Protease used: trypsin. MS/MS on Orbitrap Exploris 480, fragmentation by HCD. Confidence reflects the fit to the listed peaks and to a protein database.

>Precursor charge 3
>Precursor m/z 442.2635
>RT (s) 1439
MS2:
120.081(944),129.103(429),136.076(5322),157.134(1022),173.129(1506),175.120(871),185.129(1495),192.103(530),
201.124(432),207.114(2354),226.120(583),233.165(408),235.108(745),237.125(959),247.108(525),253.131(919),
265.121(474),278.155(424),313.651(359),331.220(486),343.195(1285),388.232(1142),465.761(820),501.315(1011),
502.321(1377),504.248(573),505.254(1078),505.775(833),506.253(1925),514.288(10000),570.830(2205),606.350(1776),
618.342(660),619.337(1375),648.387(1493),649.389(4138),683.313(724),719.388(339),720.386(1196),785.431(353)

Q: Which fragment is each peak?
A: y1 175.12, y2 331.22, y7^2 465.76, y8^2 514.29, y8^3 343.20, y9^2 570.83, y10^2 606.35, b2 185.13, y6-17 785.43, y8-17^2 505.78, a2 157.13

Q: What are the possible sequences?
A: LAIPQLTQERR - near certain